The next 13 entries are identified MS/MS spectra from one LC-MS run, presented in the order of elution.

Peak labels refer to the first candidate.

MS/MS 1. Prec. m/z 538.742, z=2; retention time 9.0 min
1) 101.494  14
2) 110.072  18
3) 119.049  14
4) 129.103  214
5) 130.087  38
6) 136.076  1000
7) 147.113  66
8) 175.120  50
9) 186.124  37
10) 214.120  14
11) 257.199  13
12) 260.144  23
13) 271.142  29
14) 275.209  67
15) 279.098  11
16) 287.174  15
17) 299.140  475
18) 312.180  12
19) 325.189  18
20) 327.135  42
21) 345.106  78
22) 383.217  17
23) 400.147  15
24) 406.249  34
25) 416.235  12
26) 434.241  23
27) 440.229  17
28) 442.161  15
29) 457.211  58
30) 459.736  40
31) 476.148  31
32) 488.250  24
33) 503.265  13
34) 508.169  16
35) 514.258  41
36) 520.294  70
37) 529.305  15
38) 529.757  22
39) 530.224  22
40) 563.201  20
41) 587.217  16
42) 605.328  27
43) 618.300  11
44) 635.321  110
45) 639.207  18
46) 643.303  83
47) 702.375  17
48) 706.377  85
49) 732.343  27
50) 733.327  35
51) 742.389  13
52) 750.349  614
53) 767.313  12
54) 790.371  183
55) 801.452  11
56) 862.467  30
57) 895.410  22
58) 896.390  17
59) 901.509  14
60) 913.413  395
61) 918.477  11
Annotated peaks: y(1) = 147.113 | y(2) = 275.209 | y(3) = 406.249 | y(4) = 520.294 | y(5) = 635.321 | y(6) = 750.349 | y(7) = 913.413 | y(7) 2+ = 457.211 | b(2) = 327.135 | b(3) = 442.161 | y(1)-H2O = 129.103 | y(1)-NH3 = 130.087 | y(2)-H2O = 257.199 | y(4)-NH3 = 503.265 | y(5)-NH3 = 618.300 | y(6)-H2O = 732.343 | y(6)-NH3 = 733.327 | y(7)-H2O = 895.410 | y(7)-NH3 = 896.390 | a(2) = 299.140 | precursor-NH3 2+ = 530.224 | int MK = 260.144 | int YD = 279.098 | int DDN = 345.106 | int DDNM = 476.148 | int YDDN = 508.169 | immonium Y = 136.076
Interpretation: YYDDNMKK, confident, 99%
Modified residues: none
Molecular formula: C47H69N11O16S
Probable second peptide in the scan: TGKFEMAHR, 2+, precursor 538.77. Ions: y(1) = 175.120 | b(3) = 287.174 | y(2) = 312.180 | y(3) = 383.217 | b(4) = 434.241 | y(4) = 514.258 | y(5) = 643.303 | y(6) = 790.371

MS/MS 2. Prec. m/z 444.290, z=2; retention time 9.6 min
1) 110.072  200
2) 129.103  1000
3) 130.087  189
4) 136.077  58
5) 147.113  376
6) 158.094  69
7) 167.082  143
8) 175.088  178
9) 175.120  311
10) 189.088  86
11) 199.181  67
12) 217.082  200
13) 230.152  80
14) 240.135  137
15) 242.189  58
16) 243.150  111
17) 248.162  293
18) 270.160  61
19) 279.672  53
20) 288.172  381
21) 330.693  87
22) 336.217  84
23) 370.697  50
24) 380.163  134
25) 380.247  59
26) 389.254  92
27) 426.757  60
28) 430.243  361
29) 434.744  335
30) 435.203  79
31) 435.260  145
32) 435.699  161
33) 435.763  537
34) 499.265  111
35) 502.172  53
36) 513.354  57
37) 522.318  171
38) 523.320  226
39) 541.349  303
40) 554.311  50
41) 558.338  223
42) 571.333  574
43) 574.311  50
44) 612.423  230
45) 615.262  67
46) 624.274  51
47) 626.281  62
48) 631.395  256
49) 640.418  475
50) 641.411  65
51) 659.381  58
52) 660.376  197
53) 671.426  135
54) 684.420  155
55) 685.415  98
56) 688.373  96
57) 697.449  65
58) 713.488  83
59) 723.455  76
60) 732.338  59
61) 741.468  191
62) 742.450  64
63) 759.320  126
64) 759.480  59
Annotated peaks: y(1) = 147.113 | y(2) = 248.162 | b(5) = 541.349 | b(6) = 640.418 | b(7) = 741.468 | y(1)-H2O = 129.103 | y(1)-NH3 = 130.087 | y(2)-H2O = 230.152 | b(7)-H2O = 723.455 | a(5) = 513.354 | a(6) = 612.423
Interpretation: LRTGIVTK, fairly confident, 90%
Modified residues: none
Molecular formula: C39H74N12O11

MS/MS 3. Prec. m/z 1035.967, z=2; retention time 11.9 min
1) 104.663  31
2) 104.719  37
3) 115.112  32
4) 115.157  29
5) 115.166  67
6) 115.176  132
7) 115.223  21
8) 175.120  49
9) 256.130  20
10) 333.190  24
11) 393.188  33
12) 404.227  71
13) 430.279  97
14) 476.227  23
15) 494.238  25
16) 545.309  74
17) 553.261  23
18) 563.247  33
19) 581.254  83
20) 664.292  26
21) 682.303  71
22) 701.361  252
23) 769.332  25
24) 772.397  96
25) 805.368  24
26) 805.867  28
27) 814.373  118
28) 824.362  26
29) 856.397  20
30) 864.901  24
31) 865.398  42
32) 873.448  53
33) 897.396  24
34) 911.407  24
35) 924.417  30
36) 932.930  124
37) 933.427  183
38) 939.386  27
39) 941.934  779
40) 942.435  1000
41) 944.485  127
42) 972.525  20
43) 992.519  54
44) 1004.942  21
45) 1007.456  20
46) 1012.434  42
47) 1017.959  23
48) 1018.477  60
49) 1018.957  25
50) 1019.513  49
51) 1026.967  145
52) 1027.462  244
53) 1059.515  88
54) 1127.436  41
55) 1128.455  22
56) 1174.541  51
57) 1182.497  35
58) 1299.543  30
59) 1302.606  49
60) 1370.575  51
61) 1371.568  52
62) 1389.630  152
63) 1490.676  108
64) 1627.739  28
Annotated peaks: y(1) = 175.120 | y(3) = 333.190 | y(4) = 404.227 | y(7) = 701.361 | y(8) = 772.397 | y(9) = 873.448 | y(10) = 944.485 | y(11) = 1059.515 | y(12) = 1174.541 | y(13) = 1302.606 | y(14) = 1389.630 | y(15) = 1490.676 | y(16) = 1627.739 | y(16) 2+ = 814.373 | y(17) 2+ = 864.901 | y(19) 2+ = 941.934 | y(20) 2+ = 1007.456 | b(6) = 581.254 | b(7) = 682.303 | b(8) = 769.332 | b(9) = 897.396 | b(10) = 1012.434 | b(11) = 1127.436 | b(13) = 1299.543 | b(14) = 1370.575 | y(16)-H2O 2+ = 805.368 | y(16)-NH3 2+ = 805.867 | y(19)-H2O 2+ = 932.930 | y(19)-NH3 2+ = 933.427 | b(6)-H2O = 563.247 | b(7)-H2O = 664.292 | a(6) = 553.261 | precursor-H2O 2+ = 1026.967 | precursor-NH3 2+ = 1027.462 | int PGT = 256.130 | int PGTH = 393.188 | int PGTHT = 494.238 | y(17) 2+ isotope = 865.398 | y(19) 2+ isotope = 942.435 | b(14) isotope = 1371.568
Interpretation: GMPGTHTSQDDATAPAEAASR, confident, 99%
Modified residues: none
Molecular formula: C82H131N27O34S

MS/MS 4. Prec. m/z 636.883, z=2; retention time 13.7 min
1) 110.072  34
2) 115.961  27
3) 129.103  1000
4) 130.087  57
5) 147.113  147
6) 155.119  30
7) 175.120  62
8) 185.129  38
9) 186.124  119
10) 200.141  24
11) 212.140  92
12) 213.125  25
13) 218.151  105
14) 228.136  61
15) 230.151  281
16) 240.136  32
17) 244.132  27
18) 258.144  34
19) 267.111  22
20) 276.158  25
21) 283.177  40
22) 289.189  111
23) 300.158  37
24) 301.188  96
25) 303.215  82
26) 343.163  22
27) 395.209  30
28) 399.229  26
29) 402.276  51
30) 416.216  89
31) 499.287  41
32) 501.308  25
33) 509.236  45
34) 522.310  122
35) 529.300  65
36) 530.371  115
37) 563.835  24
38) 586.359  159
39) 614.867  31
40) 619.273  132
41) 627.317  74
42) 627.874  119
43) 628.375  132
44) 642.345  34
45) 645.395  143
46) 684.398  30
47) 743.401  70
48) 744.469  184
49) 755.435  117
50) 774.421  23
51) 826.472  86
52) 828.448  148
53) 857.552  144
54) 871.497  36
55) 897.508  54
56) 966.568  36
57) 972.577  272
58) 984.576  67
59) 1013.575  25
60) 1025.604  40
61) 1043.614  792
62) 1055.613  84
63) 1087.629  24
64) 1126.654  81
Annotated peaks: y(1) = 147.113 | y(2) = 218.151 | y(3) = 289.189 | y(4) = 402.276 | y(5) = 530.371 | y(6) = 645.395 | y(7) = 744.469 | y(8) = 857.552 | y(9) = 972.577 | y(10) = 1043.614 | y(10) 2+ = 522.310 | y(11) 2+ = 586.359 | b(2) = 230.151 | b(3) = 301.188 | b(4) = 416.216 | b(5) = 529.300 | b(6) = 628.375 | b(7) = 743.401 | b(8) = 871.497 | b(9) = 984.576 | b(10) = 1055.613 | b(11) = 1126.654 | b(11) 2+ = 563.835 | y(1)-H2O = 129.103 | y(1)-NH3 = 130.087 | y(2)-H2O = 200.141 | y(10)-H2O = 1025.604 | b(2)-H2O = 212.140 | b(2)-NH3 = 213.125 | b(3)-H2O = 283.177 | b(9)-H2O = 966.568 | a(5) = 501.308 | precursor-H2O 2+ = 627.874 | int IA = 185.129 | int DK = 244.132 | int ADL = 300.158 | int ADLV = 399.229
Interpretation: TKADLVDKIAAK, confident, 99%
Modified residues: none
Molecular formula: C56H101N15O18

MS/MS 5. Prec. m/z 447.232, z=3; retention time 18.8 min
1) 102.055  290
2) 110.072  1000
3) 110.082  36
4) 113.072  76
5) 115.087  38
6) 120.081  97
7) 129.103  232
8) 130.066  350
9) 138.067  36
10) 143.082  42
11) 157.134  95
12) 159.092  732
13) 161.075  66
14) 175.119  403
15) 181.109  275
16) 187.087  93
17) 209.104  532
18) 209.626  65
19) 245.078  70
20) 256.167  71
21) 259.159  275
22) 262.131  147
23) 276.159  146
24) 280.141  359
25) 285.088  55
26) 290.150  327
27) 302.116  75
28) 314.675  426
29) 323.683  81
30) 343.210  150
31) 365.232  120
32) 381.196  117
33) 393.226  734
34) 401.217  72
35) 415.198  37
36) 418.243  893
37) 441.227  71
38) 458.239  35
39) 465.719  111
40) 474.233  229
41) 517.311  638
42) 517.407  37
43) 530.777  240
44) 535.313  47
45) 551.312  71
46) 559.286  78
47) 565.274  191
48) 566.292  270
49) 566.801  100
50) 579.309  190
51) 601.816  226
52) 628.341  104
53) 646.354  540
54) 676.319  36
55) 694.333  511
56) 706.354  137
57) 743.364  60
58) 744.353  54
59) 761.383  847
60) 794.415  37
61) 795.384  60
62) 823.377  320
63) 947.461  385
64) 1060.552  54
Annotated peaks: y(1) = 175.119 | y(2) = 290.150 | y(3) = 418.243 | y(3) 2+ = 209.626 | y(4) = 517.311 | y(4) 2+ = 259.159 | y(5) = 646.354 | y(5) 2+ = 323.683 | y(6) = 761.383 | y(6) 2+ = 381.196 | y(7) = 947.461 | y(7) 2+ = 474.233 | y(8) = 1060.552 | y(8) 2+ = 530.777 | y(9) 2+ = 566.292 | y(10) 2+ = 601.816 | b(2) = 209.104 | b(3) = 280.141 | b(4) = 393.226 | b(5) = 579.309 | b(6) = 694.333 | b(7) = 823.377 | y(3)-NH3 = 401.217 | y(5)-H2O = 628.341 | y(5)-H2O 2+ = 314.675 | y(6)-H2O = 743.364 | y(6)-NH3 = 744.353 | y(7)-NH3 2+ = 465.719 | b(3)-H2O = 262.131 | b(6)-H2O = 676.319 | a(2) = 181.109 | a(4) = 365.232 | a(5) = 551.312 | a(7) = 795.384 | precursor-H2O 3+ = 441.227 | int AA-CO = 115.087 | int AA = 143.082 | int DE = 245.078 | int AAL = 256.167 | int WD = 302.116 | int LWD = 415.198 | immonium E = 102.055 | immonium H = 110.072 | immonium W = 159.092
Interpretation: HAALWDEVKDR, confident, 99%
Modified residues: none
Molecular formula: C59H90N18O18

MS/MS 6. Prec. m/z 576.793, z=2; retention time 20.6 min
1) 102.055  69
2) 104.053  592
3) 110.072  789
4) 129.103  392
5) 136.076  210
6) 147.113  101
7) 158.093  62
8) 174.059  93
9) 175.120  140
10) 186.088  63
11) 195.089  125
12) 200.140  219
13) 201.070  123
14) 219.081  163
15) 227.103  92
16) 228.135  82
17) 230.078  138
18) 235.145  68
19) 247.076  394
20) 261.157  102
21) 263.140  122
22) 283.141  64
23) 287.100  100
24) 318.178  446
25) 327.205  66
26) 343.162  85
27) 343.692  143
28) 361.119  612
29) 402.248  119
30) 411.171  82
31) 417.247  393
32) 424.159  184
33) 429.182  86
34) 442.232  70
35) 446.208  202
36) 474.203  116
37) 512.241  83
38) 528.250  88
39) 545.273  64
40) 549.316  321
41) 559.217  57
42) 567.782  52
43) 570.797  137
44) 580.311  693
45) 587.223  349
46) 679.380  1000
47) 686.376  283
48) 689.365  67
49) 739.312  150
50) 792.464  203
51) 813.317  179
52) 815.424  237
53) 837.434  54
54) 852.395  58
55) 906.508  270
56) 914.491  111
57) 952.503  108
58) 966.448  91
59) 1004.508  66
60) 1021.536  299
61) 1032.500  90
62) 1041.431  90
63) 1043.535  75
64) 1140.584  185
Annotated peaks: y(1) = 147.113 | y(2) = 261.157 | y(3) = 318.178 | y(4) = 417.247 | y(5) = 580.311 | y(6) = 679.380 | y(7) = 792.464 | y(8) = 906.508 | y(9) = 1021.536 | b(2) = 247.076 | b(3) = 361.119 | b(4) = 474.203 | y(1)-H2O = 129.103 | y(9)-NH3 = 1004.508 | a(2) = 219.081 | a(4) = 446.208 | precursor-H2O 2+ = 567.782 | int NI-CO = 200.140 | int NI = 228.135 | int DN = 230.078 | int VY-CO = 235.145 | int VY = 263.140 | int NIV = 327.205 | int DNI = 343.162 | int DNIV = 442.232 | immonium M = 104.053 | immonium Y = 136.076
Interpretation: MDNIVYVGNK, confident, 99%
Modified residues: none
Molecular formula: C50H81N13O16S
Probable second peptide in the scan: HGNDYPEVEHFVQR, 3+, precursor 576.27. Ions: y(1) = 175.120 | b(2) = 195.089 | y(3) = 402.248 | b(4) = 424.159 | y(4) = 549.316 | b(5) = 587.223 | y(5) = 686.376 | b(7) = 813.317 | y(6) = 815.424 | y(7) = 914.491 | b(9) = 1041.431 | y(8) = 1043.535 | y(9) = 1140.584

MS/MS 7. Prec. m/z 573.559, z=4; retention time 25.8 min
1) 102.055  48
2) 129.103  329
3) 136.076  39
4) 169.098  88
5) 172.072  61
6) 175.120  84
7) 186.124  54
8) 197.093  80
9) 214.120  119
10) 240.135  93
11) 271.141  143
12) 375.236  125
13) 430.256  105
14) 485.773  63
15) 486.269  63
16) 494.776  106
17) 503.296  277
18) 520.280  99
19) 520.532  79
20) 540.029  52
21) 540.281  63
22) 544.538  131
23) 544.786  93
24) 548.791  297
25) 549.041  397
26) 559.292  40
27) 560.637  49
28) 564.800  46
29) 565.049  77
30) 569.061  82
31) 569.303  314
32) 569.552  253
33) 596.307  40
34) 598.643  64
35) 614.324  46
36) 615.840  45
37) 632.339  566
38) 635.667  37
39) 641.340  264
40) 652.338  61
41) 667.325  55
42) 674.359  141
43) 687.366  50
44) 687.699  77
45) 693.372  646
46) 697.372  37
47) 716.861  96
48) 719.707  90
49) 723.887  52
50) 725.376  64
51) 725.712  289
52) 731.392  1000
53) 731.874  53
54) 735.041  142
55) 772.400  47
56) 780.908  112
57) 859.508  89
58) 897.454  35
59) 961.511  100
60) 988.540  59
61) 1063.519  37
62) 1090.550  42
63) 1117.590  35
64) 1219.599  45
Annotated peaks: y(1) = 175.120 | y(3) = 375.236 | y(4) = 503.296 | y(5) = 632.339 | y(7) = 859.508 | y(7) 2+ = 430.256 | y(8) = 988.540 | y(8) 2+ = 494.776 | y(9) = 1117.590 | y(10) 2+ = 615.840 | y(11) 2+ = 697.372 | y(14) 2+ = 897.454 | y(14) 3+ = 598.643 | y(15) 2+ = 961.511 | y(15) 3+ = 641.340 | y(16) 3+ = 674.359 | y(17) 3+ = 693.372 | y(17) 4+ = 520.280 | y(18) 4+ = 548.791 | b(2) = 214.120 | b(3) = 271.141 | b(11) 2+ = 652.338 | b(12) 2+ = 716.861 | b(13) 2+ = 780.908 | y(4)-NH3 = 486.269 | y(5)-H2O = 614.324 | y(8)-H2O 2+ = 485.773 | b(2)-NH3 = 197.093 | b(6)-NH3 = 596.307 | b(13)-NH3 2+ = 772.400 | a(2) = 186.124 | precursor-NH3 4+ = 569.303 | int NG = 172.072 | immonium E = 102.055 | immonium Y = 136.076 | y(17) 4+ isotope = 520.532 | y(18) 4+ isotope = 549.041 | precursor-NH3 4+ isotope = 569.552
Interpretation: VNGVKDREYLEEKVEQSLR, confident, 99%
Modified residues: none
Molecular formula: C98H163N29O34

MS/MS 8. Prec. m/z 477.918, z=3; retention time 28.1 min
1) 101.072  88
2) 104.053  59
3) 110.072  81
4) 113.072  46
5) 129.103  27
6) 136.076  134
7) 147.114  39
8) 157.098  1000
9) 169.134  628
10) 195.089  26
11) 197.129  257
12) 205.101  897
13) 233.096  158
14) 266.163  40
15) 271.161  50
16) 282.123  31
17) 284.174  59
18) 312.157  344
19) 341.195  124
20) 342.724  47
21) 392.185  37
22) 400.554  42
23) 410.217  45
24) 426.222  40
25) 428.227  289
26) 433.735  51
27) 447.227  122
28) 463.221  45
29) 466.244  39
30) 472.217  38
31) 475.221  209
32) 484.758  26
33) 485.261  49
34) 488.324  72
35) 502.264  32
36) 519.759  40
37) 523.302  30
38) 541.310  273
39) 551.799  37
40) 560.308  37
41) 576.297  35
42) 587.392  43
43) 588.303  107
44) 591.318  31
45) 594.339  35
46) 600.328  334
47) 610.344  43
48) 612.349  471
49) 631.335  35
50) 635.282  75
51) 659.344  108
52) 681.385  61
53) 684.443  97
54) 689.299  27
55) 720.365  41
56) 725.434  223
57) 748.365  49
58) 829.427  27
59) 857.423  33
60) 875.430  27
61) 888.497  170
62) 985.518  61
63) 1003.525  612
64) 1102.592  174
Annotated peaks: y(1) = 147.114 | y(2) = 284.174 | y(3) = 341.195 | y(4) = 428.227 | y(5) = 541.310 | y(5) 2+ = 271.161 | y(6) = 612.349 | y(7) = 725.434 | y(8) = 888.497 | y(9) = 1003.525 | y(9) 2+ = 502.264 | y(10) = 1102.592 | y(10) 2+ = 551.799 | y(11) 2+ = 600.328 | y(11) 3+ = 400.554 | b(2) = 233.096 | y(1)-H2O = 129.103 | y(2)-H2O = 266.163 | y(4)-H2O = 410.217 | y(5)-H2O = 523.302 | y(6)-H2O = 594.339 | y(9)-H2O = 985.518 | y(11)-H2O 2+ = 591.318 | b(6)-H2O = 689.299 | a(2) = 205.101 | int PV-CO = 169.134 | int GH = 195.089 | int PV = 197.129 | int SGH = 282.123 | int PVD = 312.157 | int DYL = 392.185 | int DYLA = 463.221 | int PVDY = 475.221 | int PVDYL = 588.303 | int PVDYLA = 659.344 | immonium M = 104.053 | immonium H = 110.072 | immonium Y = 136.076
Interpretation: TMPVDYLALSGHK, confident, 99%
Modified residues: none
Molecular formula: C64H102N16O19S

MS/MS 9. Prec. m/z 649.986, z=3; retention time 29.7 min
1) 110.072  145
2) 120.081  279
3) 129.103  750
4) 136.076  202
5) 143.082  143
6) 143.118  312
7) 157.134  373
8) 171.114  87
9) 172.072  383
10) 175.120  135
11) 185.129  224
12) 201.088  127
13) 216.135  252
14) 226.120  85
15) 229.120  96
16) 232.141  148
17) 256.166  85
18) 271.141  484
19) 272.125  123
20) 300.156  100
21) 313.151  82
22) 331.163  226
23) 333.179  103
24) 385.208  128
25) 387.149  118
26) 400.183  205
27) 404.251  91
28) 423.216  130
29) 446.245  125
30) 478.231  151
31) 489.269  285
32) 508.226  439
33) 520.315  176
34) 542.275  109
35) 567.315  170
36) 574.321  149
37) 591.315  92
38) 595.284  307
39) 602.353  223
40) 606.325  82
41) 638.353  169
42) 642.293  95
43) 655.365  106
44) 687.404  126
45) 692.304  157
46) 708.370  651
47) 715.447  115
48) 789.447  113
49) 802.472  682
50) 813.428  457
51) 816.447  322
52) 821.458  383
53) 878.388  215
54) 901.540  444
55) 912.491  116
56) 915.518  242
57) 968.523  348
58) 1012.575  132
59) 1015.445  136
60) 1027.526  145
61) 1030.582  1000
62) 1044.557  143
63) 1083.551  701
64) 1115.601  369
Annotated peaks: y(4) = 404.251 | y(5) = 567.315 | y(6) = 638.353 | b(2) = 171.114 | b(5) = 591.315 | y(1)-H2O = 129.103 | a(2) = 143.118 | immonium F = 120.081 | immonium Y = 136.076
Interpretation: GIYEKDLDDNFAYSLGK, fairly confident, 90%
Modified residues: none
Molecular formula: C88H130N20O30
Probable second peptide in the scan: AAEDVGTLFYGR, 2+, precursor 649.83. Ions: b(2) = 143.082 | y(1) = 175.120 | y(2) = 232.141 | b(3) = 272.125 | b(4) = 387.149 | y(4) = 542.275 | y(7) = 813.428 | y(8) = 912.491 | y(9) = 1027.526

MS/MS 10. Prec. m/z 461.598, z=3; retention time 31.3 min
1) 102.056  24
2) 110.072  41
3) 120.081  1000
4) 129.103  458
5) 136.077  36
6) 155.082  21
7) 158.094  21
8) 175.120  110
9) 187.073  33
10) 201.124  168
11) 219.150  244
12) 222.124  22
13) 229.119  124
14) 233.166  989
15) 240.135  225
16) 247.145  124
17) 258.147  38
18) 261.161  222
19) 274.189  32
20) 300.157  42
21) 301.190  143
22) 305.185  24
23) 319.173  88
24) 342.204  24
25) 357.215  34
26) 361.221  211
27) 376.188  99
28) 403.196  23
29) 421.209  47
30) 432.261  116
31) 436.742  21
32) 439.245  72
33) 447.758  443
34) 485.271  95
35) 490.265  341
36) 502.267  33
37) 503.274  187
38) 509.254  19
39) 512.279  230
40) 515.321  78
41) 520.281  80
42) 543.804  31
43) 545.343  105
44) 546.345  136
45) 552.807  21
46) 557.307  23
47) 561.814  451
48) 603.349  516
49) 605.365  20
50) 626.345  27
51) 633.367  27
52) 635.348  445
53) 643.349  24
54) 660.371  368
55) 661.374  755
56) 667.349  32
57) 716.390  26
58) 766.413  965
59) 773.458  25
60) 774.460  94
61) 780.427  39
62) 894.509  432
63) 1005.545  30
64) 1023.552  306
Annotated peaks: y(1) = 175.120 | y(2) = 274.189 | y(3) = 361.221 | y(4) = 490.265 | y(5) = 603.349 | y(6) = 766.413 | y(7) = 894.509 | y(7) 2+ = 447.758 | y(8) = 1023.552 | y(8) 2+ = 512.279 | y(9) 2+ = 561.814 | y(10) 2+ = 635.348 | b(2) = 261.161 | b(6) = 780.427 | y(1)-NH3 = 158.094 | y(7)-NH3 2+ = 439.245 | y(9)-H2O 2+ = 552.807 | y(10)-H2O 2+ = 626.345 | b(8)-NH3 2+ = 503.274 | a(2) = 233.166 | int VE-CO = 201.124 | int FV-CO = 219.150 | int VE = 229.119 | int EK-H2O = 240.135 | int FV = 247.145 | int EK = 258.147 | int VEK = 357.215 | int EKY = 421.209 | int VEKY = 520.281 | immonium E = 102.056 | immonium F = 120.081 | immonium Y = 136.077
Interpretation: LFVEKYLESVR, confident, 99%
Modified residues: none
Molecular formula: C65H103N15O18
Probable second peptide in the scan: FIDLLGSR, 2+, precursor 460.77. Ions: y(3) = 319.173 | b(3) = 376.188 | y(4) = 432.261 | y(5) = 545.343 | y(6) = 660.371 | y(7) = 773.458

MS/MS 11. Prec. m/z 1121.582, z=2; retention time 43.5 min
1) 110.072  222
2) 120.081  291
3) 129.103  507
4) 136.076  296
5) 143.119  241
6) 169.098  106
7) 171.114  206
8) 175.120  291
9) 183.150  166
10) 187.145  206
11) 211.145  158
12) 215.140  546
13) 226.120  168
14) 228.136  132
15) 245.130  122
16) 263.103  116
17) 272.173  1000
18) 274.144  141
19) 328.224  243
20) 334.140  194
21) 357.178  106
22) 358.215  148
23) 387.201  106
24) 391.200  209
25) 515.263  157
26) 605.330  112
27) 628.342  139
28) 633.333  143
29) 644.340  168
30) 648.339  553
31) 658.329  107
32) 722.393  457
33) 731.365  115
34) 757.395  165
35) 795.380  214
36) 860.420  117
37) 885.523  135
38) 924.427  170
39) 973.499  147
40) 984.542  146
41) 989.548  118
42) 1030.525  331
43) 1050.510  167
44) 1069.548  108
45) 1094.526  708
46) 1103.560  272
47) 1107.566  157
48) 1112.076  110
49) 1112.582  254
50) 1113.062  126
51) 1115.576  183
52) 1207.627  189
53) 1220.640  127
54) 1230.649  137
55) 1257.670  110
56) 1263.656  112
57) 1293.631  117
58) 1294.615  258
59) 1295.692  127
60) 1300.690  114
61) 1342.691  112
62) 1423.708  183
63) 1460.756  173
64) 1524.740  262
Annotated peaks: y(6) = 648.339 | y(7) = 795.380 | y(8) = 924.427 | y(10) = 1094.526 | y(11) = 1207.627 | y(12) = 1294.615 | y(13) = 1423.708 | y(14) = 1524.740 | b(2) = 215.140 | b(3) = 328.224 | b(5) = 605.330 | y(1)-H2O = 129.103 | y(8)-CH4SO = 860.420 | y(9)-CH4SO = 973.499 | y(10)-CH4SO = 1030.525 | y(12)-CH4SO = 1230.649 | b(12)-H2O = 1300.690 | a(2) = 187.145 | precursor-H2O 2+ = 1112.582 | precursor-NH3 2+ = 1113.062 | int GEF = 334.140 | int LYN = 391.200 | immonium F = 120.081 | immonium Y = 136.076
Interpretation: TILYNLTESIGLEM(ox)PGEFAK, fairly confident, 90%
Modified residues: oxidation on M14
Molecular formula: C101H160N22O33S

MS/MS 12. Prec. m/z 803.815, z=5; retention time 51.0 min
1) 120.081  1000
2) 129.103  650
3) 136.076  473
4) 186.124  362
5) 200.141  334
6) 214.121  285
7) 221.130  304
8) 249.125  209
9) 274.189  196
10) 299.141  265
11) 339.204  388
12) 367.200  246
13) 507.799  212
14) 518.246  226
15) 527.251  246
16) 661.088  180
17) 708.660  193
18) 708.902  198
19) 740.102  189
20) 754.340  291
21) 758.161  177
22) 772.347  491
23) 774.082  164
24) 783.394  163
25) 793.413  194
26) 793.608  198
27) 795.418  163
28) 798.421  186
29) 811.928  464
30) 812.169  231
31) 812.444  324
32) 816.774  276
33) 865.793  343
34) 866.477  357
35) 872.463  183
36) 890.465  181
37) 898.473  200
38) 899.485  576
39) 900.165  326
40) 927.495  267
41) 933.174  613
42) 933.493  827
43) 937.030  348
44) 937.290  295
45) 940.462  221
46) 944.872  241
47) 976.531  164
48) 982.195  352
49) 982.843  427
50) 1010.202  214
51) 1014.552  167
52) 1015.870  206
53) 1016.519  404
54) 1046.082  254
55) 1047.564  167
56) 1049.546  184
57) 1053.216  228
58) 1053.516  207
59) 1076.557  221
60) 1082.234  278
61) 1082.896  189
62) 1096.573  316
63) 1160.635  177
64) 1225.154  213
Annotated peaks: y(8) 2+ = 507.799 | y(17) 2+ = 1046.082 | y(20) 3+ = 816.774 | y(21) 3+ = 865.793 | y(22) 3+ = 899.485 | y(23) 3+ = 933.174 | y(24) 3+ = 982.195 | y(25) 3+ = 1015.870 | y(26) 3+ = 1049.546 | b(8) = 772.347 | y(1)-H2O = 129.103 | b(4)-NH3 = 367.200 | b(8)-H2O = 754.340 | a(2) = 200.141 | immonium F = 120.081 | immonium Y = 136.076
Interpretation: QVGVESGDPTTFTTFEEVYEATKKQLDHLFNISRK, fairly confident, 90%
Modified residues: none
Molecular formula: C179H276N46O59

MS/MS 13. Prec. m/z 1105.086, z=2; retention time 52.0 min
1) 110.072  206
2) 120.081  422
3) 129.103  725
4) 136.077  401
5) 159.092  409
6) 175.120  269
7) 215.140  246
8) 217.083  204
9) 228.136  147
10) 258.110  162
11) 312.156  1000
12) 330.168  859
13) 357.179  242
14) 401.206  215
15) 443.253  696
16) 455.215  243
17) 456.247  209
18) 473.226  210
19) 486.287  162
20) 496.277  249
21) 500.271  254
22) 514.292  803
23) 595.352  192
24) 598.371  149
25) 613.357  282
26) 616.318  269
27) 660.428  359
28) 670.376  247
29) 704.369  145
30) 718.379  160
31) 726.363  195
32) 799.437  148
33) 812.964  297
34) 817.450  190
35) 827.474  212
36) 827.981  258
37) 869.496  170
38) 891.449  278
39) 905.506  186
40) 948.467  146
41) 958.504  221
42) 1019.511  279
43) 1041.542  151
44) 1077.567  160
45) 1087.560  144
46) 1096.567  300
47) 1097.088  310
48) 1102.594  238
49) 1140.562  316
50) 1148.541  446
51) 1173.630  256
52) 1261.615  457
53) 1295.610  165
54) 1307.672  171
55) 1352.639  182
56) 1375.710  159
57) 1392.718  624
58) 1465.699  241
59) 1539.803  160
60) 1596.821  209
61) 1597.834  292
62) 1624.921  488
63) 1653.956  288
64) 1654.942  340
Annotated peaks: y(7) = 905.506 | y(11) = 1392.718 | y(12) = 1539.803 | y(13) = 1596.821 | b(2) = 217.083 | b(3) = 330.168 | b(4) = 443.253 | b(5) = 514.292 | b(6) = 613.357 | b(7) = 670.376 | b(8) = 817.450 | y(11)-NH3 = 1375.710 | b(3)-H2O = 312.156 | b(5)-H2O = 496.277 | b(6)-H2O = 595.352 | b(8)-H2O = 799.437 | b(11)-NH3 = 1140.562 | precursor-NH3 2+ = 1096.567 | int AVG = 228.136 | immonium F = 120.081 | y(13) isotope = 1597.834
Interpretation: DTLIAVGFPENFKQFQEIL, fairly confident, 90%
Modified residues: none
Molecular formula: C104H157N23O30

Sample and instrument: The study's record names Nitratidesulfovibrio vulgaris str. Hildenborough and Methanococcus maripaludis S2. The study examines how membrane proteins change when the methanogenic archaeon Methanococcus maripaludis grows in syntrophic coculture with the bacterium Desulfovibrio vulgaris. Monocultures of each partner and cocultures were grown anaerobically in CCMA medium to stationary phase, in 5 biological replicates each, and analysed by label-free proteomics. Conditions of this sample: material: whole cells; medium: CCMA medium, anaerobic, 37 °C; time: stationary phase. Digestion was done with trypsin. Fragment spectra were generated by HCD and measured on Orbitrap Exploris 480.